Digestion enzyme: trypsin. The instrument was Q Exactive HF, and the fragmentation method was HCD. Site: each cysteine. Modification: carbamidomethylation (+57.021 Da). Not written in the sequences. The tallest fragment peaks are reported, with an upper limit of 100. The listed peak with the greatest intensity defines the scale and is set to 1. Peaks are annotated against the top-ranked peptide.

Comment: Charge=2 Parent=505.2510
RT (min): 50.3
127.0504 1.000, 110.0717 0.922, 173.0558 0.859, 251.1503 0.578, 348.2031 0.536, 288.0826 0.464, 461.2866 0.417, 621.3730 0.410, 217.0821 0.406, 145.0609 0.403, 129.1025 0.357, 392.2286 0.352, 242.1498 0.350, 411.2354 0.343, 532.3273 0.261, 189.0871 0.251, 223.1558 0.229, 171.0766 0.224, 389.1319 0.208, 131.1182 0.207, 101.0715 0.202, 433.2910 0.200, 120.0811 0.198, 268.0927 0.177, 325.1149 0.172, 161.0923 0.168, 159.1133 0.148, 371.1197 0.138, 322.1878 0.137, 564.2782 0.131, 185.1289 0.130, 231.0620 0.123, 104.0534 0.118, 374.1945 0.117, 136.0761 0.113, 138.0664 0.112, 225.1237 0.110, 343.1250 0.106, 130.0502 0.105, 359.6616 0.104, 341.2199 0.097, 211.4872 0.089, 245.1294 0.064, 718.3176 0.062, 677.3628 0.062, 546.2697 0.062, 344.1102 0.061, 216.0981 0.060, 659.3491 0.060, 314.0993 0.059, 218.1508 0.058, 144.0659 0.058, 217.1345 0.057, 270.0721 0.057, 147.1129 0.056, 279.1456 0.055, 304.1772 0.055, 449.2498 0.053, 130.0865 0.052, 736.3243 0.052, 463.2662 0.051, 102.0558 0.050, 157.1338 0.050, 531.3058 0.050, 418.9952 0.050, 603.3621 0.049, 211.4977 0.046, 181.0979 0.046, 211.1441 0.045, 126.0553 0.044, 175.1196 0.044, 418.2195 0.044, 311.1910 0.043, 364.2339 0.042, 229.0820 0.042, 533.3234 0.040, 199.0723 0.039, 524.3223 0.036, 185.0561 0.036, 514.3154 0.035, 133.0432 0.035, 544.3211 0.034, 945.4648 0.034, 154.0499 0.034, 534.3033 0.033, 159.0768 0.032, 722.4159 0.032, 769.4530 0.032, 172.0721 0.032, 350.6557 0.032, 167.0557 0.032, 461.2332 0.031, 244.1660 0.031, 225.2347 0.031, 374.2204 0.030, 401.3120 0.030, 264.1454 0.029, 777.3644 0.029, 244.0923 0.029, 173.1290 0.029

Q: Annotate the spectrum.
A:
ion	m/z
y2	161.0923
y4	411.2354
y5	524.3223
y6	621.3730
y6^2	311.1910
y7	722.4159
b2	173.0558
b3	288.0826
b4	389.1319
b7	736.3243
b3-H2O	270.0721
b4-H2O	371.1197
b7-H2O	718.3176
b7-H2O^2	359.6616
a2	145.0609
internal HLA	322.1878
internal PLH	348.2031
internal LHL	364.2339
internal TPLH	449.2498
internal PLHL	461.2866
internal PLHLA	532.3273
immonium H	110.0717

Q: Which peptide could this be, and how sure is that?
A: GDDTPLHLAA, probability 99%